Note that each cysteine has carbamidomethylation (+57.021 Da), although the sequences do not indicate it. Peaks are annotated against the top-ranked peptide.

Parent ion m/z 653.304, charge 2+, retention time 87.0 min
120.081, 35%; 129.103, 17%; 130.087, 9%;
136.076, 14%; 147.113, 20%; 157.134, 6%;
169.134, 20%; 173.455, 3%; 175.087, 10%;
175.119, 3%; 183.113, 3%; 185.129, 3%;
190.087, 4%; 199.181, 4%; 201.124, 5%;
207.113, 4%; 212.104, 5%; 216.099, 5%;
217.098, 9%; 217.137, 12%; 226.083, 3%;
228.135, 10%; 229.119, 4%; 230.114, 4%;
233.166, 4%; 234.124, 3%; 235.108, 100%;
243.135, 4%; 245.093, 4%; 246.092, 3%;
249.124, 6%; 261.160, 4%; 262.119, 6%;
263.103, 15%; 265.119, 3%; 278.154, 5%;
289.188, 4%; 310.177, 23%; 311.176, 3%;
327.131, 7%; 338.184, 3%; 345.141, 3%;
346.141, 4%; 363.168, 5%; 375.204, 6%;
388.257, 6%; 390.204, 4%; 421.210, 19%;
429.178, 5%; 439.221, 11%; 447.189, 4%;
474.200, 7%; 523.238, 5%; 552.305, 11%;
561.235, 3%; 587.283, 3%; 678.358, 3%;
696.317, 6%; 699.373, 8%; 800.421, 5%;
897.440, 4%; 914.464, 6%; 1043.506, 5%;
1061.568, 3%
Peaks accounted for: 235.108 a2, 120.081 immonium F, 310.177 y2, 147.113 y1, 421.210 y3-18, 129.103 y1-18, 263.103 b2, 136.076 immonium Y, 552.305 y4, 439.221 y3, 130.087 y1-17, 699.373 y5, 327.131 internal ENT-18, 914.464 y7, 249.124 internal TF, 216.099 internal NT, 363.168 internal NTF, 800.421 y6, 1043.506 y8, 243.135 internal IE, 245.093 b2-18, 897.440 y7-17, 261.160 internal FI, 233.166 internal FI-28, 390.204 internal FIE, 345.141 internal ENT, 587.283 y9-17^2+
Sequences that fit:
1. DFENTFIEYK [secure]
Mods: none
Calculated monoisotopic mass: 1304.5925 Da
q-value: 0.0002
Protein match: Threonine/alanine tRNA ligase second additional domain protein (HMPREF0397_2077, D5RFU2)
Protein positions: 272-281
Neutral mass: 1304.593 Da
Order not fixed by the main ion series: D1-F2

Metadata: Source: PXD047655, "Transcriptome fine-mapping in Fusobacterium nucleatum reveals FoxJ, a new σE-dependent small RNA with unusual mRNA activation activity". The sample comes from Fusobacterium nucleatum subsp. nucleatum ATCC 23726. Sample conditions: strain: ATCC 23726; material: cells; genome: NZ_CP028109.1. The proteins were cleaved with trypsin. The instrument was Orbitrap Fusion, and the fragmentation method was HCD.